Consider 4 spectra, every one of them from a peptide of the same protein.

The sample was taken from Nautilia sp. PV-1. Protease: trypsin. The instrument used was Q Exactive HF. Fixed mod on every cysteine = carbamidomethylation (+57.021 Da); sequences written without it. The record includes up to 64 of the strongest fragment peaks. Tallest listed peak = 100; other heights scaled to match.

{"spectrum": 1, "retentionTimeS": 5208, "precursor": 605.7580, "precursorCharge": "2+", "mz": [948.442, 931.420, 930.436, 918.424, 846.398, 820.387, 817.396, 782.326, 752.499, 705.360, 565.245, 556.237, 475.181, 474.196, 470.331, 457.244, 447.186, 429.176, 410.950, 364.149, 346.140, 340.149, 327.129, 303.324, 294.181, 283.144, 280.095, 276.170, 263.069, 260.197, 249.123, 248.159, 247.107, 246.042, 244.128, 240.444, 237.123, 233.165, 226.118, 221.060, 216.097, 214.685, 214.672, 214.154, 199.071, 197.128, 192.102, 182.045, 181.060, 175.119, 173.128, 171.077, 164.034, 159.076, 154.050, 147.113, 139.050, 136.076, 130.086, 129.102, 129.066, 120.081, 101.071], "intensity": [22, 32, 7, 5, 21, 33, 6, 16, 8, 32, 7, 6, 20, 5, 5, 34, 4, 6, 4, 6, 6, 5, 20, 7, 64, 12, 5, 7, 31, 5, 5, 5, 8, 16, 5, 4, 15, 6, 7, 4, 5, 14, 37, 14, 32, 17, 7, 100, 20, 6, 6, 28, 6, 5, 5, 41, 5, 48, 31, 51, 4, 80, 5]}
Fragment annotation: 147.113: y1+, 294.181: y2+, 457.244: y3+, 705.360: y5+, 820.387: y6+, 948.442: y7+, 263.069: b2+, 129.102: y1-H2O+, 130.086: y1-NH3+, 276.170: y2-H2O+, 930.436: y7-H2O+, 931.420: y7-NH3+, 199.071: b2-CH4SO+, 327.129: b3-CH4SO+, 249.123: internal TF, 346.140: internal DTF-H2O, 364.149: internal DTF, 101.071: imm Q, 120.081: imm F, 136.076: imm Y
Interpretation: DM[+15.9949]QDTFYFK - 99%

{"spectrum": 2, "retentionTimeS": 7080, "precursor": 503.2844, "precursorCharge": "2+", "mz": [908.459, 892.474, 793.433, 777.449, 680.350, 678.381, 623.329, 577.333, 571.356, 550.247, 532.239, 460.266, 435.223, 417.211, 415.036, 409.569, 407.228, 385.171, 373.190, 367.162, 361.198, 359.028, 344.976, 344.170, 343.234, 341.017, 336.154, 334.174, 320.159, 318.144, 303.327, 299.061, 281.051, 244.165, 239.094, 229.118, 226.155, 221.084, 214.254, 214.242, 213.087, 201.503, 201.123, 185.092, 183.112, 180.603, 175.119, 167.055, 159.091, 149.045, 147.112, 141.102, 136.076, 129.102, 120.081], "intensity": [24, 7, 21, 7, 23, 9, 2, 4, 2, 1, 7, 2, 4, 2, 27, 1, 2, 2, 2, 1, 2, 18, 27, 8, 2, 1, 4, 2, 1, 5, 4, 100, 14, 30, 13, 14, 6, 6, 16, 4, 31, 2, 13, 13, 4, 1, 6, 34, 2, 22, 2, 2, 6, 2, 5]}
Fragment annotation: 147.112: y1+, 244.165: y2+, 343.234: y3+, 577.333: y5+, 678.381: y6+, 777.449: y7+, 892.474: y8+, 229.118: b2+, 129.102: y1-H2O+, 226.155: y2-H2O+, 201.123: a2+, 120.081: imm F
Interpretation: IDVTSFVPK - 99%

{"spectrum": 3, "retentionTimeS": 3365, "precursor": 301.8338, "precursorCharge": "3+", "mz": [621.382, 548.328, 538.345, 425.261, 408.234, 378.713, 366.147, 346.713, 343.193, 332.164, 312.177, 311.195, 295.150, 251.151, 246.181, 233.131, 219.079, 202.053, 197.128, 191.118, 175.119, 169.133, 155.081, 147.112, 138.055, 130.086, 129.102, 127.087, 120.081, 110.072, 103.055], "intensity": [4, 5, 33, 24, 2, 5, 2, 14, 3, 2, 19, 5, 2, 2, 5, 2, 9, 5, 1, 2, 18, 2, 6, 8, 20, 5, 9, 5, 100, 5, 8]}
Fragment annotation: 175.119: y1+, 312.177: y2+, 425.261: y3+, 538.345: y4+, 343.193: y5++, 378.713: y6++, 366.147: b3+, 295.150: y2-NH3+, 408.234: y3-NH3+, 621.382: y5-CH4SO+, 311.195: y5-CH4SO++, 346.713: y6-CH4SO++, 191.118: a2+, 219.079: internal AM[+15.9949], 251.151: internal LH, 332.164: internal AM[+15.9949]L, 110.072: imm H, 120.081: imm F
Interpretation: FAM[+15.9949]LLHR - 99%

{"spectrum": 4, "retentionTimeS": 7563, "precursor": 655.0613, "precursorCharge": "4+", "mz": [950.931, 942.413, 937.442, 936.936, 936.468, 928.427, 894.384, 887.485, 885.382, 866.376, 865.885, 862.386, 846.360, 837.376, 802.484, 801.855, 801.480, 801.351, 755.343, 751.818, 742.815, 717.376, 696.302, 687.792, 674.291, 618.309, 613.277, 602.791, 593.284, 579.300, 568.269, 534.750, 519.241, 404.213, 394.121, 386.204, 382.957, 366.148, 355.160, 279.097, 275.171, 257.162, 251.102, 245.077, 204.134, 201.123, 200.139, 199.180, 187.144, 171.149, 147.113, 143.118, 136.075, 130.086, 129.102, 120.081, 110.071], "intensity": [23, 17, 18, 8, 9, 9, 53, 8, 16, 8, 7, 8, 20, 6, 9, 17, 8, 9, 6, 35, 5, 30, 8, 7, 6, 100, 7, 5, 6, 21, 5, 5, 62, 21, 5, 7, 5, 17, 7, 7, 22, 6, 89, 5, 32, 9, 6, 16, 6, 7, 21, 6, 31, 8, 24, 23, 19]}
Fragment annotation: 147.113: y1+, 204.134: y2+, 275.171: y3+, 404.213: y4+, 519.241: y5+, 618.309: y6+, 717.376: y7+, 887.485: y9+, 279.097: b2+, 394.121: b3+, 846.360: b7+, 687.792: b11++, 751.818: b12++, 801.351: b13++, 865.885: b14++, 894.384: b15++, 950.931: b16++, 129.102: y1-H2O+, 130.086: y1-NH3+, 257.162: y3-H2O+, 386.204: y4-H2O+, 742.815: b12-H2O++, 885.382: b15-H2O++, 942.413: b16-NH3++, 251.102: a2+, 245.077: internal DE, 110.071: imm H, 120.081: imm F, 136.075: imm Y, 801.855: b13++ 13C
Interpretation: DYDLTHTPM[+15.9949]FHQVEGLVVDEAGK - 99%

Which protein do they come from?
Phenylalanine--tRNA ligase alpha subunit (pheS, B9L9K2, Nautilia profundicola).

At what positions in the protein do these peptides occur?
IDVTSFVPK (84-92), DMQDTFYFK (144-152), DYDLTHTPMFHQVEGLVVDEAGK (188-210), FAMLLHR (303-309).

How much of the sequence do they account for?
15% of the sequence (48 out of 328 residues).